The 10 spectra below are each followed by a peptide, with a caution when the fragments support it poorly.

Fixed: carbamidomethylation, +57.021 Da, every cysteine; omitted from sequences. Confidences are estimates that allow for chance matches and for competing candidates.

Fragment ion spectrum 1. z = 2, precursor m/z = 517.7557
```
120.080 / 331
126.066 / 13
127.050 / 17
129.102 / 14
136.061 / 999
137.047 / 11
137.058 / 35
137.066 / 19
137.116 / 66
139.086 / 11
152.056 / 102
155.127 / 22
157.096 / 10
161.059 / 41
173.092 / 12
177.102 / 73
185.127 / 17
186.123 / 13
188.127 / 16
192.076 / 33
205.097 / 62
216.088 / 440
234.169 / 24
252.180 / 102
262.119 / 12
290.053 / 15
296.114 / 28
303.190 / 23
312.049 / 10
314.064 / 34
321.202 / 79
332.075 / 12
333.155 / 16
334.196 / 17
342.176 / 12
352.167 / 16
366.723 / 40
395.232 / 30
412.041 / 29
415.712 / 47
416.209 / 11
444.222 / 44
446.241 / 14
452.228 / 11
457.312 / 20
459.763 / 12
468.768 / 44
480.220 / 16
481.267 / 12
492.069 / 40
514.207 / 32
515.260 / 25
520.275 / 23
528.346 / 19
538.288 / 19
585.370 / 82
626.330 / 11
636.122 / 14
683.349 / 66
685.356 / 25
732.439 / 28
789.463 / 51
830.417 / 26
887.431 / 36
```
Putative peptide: FGFGAK[+8.0142]S[+79.9663]PK[+8.0142]
Confidence: 99%
Monoisotopic mass: 1033.4969 Da
Explained intensity: 40%
Observed mass: 1033.497 Da
Marked peaks: imm(F) (120.080), y1-H2O (137.116), y1 (155.127), a2 (177.102), b2 (205.097), y2-H2O (234.169), y2 (252.180), GFG internal (262.119), y3-H3PO4 (321.202), GFGA internal (333.155), y6^2 (342.176), b3 (352.167), y7-H3PO4^2 (366.723), y8-H3PO4^2 (395.232), y7^2 (415.712), y7^2 13C (416.209), y8^2 (444.222), a5 (452.228), y4-H3PO4 (457.312), prec-H3PO4^2 (468.768), b5 (480.220), y5-H3PO4 (528.346), y6-H3PO4 (585.370), y5 (626.330), y6 (683.349), b7-H3PO4 (685.356), y7-H3PO4 (732.439), y8-H3PO4 (789.463), y7 (830.417), y8 (887.431)

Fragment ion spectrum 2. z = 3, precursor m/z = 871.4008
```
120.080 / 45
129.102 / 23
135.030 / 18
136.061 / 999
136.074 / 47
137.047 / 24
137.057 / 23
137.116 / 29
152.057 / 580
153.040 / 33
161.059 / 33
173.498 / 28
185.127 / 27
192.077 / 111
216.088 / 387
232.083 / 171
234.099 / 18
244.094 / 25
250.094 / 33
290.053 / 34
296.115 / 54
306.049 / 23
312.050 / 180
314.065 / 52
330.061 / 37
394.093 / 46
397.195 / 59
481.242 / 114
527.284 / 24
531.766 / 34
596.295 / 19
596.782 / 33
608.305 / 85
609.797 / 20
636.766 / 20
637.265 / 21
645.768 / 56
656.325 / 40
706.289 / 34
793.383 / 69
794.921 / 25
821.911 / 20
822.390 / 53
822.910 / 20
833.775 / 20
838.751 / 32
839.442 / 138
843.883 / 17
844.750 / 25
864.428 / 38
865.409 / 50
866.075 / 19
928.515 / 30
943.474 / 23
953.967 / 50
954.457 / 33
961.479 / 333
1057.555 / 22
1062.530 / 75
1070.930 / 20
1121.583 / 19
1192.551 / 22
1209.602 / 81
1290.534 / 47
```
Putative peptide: unidentified
Observed mass: 2611.181 Da

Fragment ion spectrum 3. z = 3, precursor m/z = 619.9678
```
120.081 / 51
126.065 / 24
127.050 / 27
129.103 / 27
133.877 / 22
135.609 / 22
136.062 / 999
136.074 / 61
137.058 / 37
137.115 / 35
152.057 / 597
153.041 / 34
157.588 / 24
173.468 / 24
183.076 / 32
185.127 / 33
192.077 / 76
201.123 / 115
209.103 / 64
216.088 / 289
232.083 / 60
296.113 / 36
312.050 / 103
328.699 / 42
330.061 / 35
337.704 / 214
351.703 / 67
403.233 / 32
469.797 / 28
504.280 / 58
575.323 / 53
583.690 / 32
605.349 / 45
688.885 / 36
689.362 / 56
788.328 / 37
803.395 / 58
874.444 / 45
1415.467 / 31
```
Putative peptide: AHTLLS[+79.9663]PPSANNATFAR[+10.0083]
Confidence: 95%
Monoisotopic mass: 1856.8810 Da
Explained intensity: 15%
Observed mass: 1856.882 Da
Marked peaks: imm(F) (120.081), y1 (185.127), b2 (209.103), b7-H3PO4^2 (351.703), y3 (403.233), y4 (504.280), y5 (575.323), b6-H3PO4 (605.349), y6 (689.362), y7 (803.395), y8 (874.444)

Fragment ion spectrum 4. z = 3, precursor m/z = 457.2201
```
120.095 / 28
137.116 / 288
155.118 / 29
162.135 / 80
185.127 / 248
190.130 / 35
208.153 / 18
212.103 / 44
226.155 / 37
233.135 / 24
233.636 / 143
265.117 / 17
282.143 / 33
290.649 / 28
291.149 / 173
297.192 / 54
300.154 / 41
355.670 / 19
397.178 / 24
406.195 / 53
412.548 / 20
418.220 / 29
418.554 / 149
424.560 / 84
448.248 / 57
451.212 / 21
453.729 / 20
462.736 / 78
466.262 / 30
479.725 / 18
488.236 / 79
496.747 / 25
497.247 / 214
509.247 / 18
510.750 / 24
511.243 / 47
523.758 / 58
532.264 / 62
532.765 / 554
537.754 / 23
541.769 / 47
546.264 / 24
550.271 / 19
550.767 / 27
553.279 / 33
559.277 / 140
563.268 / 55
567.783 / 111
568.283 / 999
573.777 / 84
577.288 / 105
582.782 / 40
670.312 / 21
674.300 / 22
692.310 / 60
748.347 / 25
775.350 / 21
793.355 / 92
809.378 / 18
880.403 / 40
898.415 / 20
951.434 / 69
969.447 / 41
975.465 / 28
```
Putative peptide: K[+8.0142]AAS[+79.9663]LTEDR[+10.0083]DR[+10.0083]
Confidence: 95%
Monoisotopic mass: 1368.6393 Da
Explained intensity: 57%
Observed mass: 1368.638 Da
Marked peaks: y1 (185.127), b2 (208.153), y3^2 (233.636), y2-H2O (282.143), y4^2 (291.149), y2 (300.154), y5^2 (355.670), y6^2 (406.195), prec-H3PO4^3 (424.560), y3-H2O (448.248), prec-H2O^3 (451.212), y7-H2O^2 (453.729), y7^2 (462.736), y3 (466.262), y8-H3PO4^2 (497.247), y9-H3PO4^2 (532.765), b5 (559.277), y10-H3PO4^2 (568.283)

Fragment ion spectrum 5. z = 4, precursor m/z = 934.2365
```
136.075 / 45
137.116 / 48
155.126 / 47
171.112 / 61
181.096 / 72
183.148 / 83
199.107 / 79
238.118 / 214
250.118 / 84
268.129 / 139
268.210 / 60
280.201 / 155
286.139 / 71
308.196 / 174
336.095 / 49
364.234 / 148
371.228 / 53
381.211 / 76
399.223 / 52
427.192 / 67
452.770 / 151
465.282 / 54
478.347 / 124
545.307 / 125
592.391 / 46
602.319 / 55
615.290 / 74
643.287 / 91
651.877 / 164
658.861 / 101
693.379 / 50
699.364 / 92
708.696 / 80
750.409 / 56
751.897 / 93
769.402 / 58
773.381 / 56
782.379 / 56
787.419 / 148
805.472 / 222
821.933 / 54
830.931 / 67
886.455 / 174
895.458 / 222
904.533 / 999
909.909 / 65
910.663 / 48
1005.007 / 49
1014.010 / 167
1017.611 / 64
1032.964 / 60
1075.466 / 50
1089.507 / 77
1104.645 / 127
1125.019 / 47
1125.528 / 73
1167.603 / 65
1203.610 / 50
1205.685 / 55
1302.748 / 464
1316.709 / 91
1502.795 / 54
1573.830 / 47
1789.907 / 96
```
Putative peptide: LIHTLDDR[+10.0083]TQLWASEPGT[+79.9663]PPLPTSLPSQNPILK[+8.0142]
Confidence: 95%
Monoisotopic mass: 3732.9247 Da
Explained intensity: 73%
Observed mass: 3732.917 Da
Marked peaks: y1-H2O (137.116), y1 (155.126), PT-CO internal (171.112), PT-H2O internal (181.096), PT internal (199.107), PTS-H2O internal (268.129), y2 (268.210), PTS internal (286.139), PPL internal (308.196), PGT[+79.9663] internal (336.095), b3 (364.234), LPTS internal (399.223), PSQN internal (427.192), y8^2 (452.770), b4 (465.282), y4 (478.347), y5 (592.391), b10^2 (602.319), PGT[+79.9663]PPL internal (643.287), y12^2 (651.877), b11^2 (658.861), b12^2 (751.897), b13^2 (787.419), y15^2 (805.472), b14-H2O^2 (821.933), b14^2 (830.931), b15-H2O^2 (886.455), b15^2 (895.458), y8 (904.533), b18-H3PO4^2 (1014.010), y9 (1017.611), y10 (1104.645), b21-H3PO4^2 (1167.603), y11 (1205.685), y12 (1302.748), b11 (1316.709), b12 (1502.795), b13 (1573.830), b15 (1789.907)

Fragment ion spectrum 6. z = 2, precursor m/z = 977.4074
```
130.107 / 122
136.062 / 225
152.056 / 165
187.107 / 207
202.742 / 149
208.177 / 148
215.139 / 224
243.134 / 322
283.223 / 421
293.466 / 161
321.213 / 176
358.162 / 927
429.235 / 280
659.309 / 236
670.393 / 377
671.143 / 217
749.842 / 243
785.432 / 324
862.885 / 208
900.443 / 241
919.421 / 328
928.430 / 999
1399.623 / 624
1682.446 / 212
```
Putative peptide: not identified
Observed mass: 1952.800 Da

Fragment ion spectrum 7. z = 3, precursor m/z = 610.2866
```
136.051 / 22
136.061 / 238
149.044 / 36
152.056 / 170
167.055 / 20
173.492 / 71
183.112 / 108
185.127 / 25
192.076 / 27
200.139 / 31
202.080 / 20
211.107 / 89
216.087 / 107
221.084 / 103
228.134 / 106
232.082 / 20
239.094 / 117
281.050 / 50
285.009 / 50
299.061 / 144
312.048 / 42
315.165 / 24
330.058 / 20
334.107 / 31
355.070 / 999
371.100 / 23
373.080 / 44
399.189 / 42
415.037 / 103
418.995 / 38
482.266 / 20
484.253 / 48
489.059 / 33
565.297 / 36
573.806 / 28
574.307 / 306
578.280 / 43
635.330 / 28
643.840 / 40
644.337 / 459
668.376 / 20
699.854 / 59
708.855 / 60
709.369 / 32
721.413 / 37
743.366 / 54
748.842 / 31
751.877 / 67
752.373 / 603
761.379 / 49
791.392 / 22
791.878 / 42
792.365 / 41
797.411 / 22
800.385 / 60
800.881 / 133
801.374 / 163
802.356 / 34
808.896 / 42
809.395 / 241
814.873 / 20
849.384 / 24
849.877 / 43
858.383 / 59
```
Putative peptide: LNSEAS[+79.9663]PSR[+10.0083]EAINGQR[+10.0083]
Confidence: 95%
Monoisotopic mass: 1827.8379 Da
Explained intensity: 40%
Observed mass: 1827.838 Da
Marked peaks: y1 (185.127), a2 (200.139), NS internal (202.080), b2-NH3 (211.107), b2 (228.134), b3 (315.165), y8^2 (482.266), y4 (484.253), y10-H2O^2 (565.297), y10^2 (574.307), y12-H3PO4^2 (644.337), y6 (668.376), y13-H3PO4^2 (708.855), y13-H3PO4^2 13C (709.369), y13-H2O^2 (748.842), y14-H3PO4^2 (752.373), y14-H2O^2 (792.365), y7 (797.411), y15-H3PO4^2 (809.395), y15-H2O^2 (849.384), y15-NH3^2 (849.877), y15^2 (858.383)

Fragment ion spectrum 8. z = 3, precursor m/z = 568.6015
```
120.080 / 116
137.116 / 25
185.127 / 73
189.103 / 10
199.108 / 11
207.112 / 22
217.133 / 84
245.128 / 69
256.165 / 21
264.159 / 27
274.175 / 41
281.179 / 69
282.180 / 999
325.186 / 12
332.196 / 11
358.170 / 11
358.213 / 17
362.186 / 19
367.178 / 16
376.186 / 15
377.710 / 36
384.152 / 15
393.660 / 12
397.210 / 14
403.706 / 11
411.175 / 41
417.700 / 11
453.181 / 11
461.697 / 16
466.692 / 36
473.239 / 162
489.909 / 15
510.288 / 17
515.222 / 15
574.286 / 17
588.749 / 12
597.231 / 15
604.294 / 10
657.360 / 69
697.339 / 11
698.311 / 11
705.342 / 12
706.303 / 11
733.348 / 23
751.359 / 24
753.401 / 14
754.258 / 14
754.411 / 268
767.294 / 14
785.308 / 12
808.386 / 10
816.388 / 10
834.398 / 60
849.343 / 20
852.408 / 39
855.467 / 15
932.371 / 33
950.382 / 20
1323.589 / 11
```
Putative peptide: HK[+8.0142]S[+79.9663]SSSFTPFIDPR[+10.0083]
Confidence: 40%
Runners-up: HK[+8.0142]SSS[+79.9663]SFTPFIDPR[+10.0083], probability 25%; HK[+8.0142]SS[+79.9663]SSFTPFIDPR[+10.0083], probability 20%; HK[+8.0142]SSSS[+79.9663]FTPFIDPR[+10.0083], probability 10%
Observed mass: 1702.783 Da
Marked peaks, assuming the first: imm(F) (120.080), y1 (185.127), y3^2 (199.108), PF-CO internal (217.133), PF internal (245.128), b2-H2O (256.165), b2 (274.175), y2 (282.180), PFI internal (358.213), b7-H3PO4^2 (376.186), y6^2 (377.710), y3 (397.210), b8-H2O^2 (466.692), PFID internal (473.239), y4 (510.288), b9-H2O^2 (515.222), b10-H2O^2 (588.749), b5-H2O (597.231), b6-H3PO4 (604.294), y5 (657.360), b7-H3PO4 (751.359), y6 (754.411), b7 (849.343), b8-H3PO4 (852.408), y7 (855.467), b8-H2O (932.371), b8 (950.382)

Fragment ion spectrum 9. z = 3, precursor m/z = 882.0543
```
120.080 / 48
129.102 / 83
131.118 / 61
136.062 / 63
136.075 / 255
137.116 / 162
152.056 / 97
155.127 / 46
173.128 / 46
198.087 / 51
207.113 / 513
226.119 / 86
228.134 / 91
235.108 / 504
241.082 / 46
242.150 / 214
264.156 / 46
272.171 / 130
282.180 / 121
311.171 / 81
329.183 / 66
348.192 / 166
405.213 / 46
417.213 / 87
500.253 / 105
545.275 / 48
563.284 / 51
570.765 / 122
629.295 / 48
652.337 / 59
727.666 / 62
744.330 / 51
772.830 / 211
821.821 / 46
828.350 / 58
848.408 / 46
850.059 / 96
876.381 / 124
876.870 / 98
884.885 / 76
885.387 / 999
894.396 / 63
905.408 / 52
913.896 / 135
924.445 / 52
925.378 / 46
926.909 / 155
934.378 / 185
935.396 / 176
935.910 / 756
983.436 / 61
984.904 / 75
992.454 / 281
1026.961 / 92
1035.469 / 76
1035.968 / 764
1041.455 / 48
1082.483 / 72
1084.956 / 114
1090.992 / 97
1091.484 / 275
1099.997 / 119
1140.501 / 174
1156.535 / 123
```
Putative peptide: AYLQSITPQGYS[+79.9663]DSEER[+10.0083]ESMPR[+10.0083]
Confidence: 95%
Monoisotopic mass: 2643.1427 Da
Explained intensity: 69%
Observed mass: 2643.141 Da
Marked peaks: imm(Y) (136.075), y3^2 (207.113), PQ internal (226.119), b2 (235.108), LQ internal (242.150), y2 (282.180), LQS-H2O internal (311.171), LQS internal (329.183), b3 (348.192), YLQ internal (405.213), y4 (500.253), b5-H2O (545.275), b5 (563.284), y9^2 (570.765), y5 (629.295), y12-H3PO4^2 (744.330), y13-H3PO4^2 (772.830), y13^2 (821.821), prec-NH3^3 (876.381), y15-H3PO4^2 (885.387), y7 (924.445), y15-H2O^2 (925.378), y15^2 (934.378), y16-H3PO4^2 (935.910), y16^2 (984.904), y17-H3PO4^2 (992.454), y8-H2O (1035.469), y18-H3PO4^2 (1035.968), y18^2 (1084.956), y19-H3PO4^2 (1099.997), y20-H3PO4^2 (1156.535)

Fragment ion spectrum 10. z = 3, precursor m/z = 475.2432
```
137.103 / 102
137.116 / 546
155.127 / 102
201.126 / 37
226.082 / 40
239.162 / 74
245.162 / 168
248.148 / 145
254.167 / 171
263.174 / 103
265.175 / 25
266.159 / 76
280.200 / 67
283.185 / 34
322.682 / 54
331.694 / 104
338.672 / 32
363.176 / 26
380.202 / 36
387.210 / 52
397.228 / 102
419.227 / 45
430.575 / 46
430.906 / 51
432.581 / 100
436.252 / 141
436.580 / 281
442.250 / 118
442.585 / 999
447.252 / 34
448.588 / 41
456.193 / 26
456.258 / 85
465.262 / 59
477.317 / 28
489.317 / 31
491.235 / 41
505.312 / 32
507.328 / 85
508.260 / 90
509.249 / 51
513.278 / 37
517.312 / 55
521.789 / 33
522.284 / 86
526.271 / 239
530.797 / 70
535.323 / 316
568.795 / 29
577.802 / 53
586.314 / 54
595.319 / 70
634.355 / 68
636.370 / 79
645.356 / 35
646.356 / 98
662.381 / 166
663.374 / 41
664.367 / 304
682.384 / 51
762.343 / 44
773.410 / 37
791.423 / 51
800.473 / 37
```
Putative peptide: IR[+10.0083]SS[+79.9663]VEK[+8.0142]ENQK[+8.0142]
Confidence: 50%
Runners-up: IR[+10.0083]S[+79.9663]SVEK[+8.0142]ENQK[+8.0142], probability 45%
Observed mass: 1422.708 Da
Marked peaks, assuming the first: y1-H2O (137.116), y1 (155.127), b2-NH3 (263.174), y2-H2O (265.175), y2-NH3 (266.159), b2 (280.200), y2 (283.185), y5^2 (331.694), y3-NH3 (380.202), y6-H2O^2 (387.210), y3 (397.228), b4-H3PO4 (436.252), prec-H3PO4^3 (442.585), b8-H3PO4^2 (465.262), y4-H2O (508.260), y4-NH3 (509.249), b9-H3PO4^2 (522.284), y4 (526.271), b5-H3PO4 (535.323), b10-H3PO4^2 (586.314), y5-NH3 (645.356), y5 (662.381), y5 13C (663.374), b6-H3PO4 (664.367), b6 (762.343), y6-H2O (773.410), y6 (791.423), b7-H3PO4 (800.473)

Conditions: The sample is from Homo sapiens. Mass spectrometer used: Orbitrap Fusion.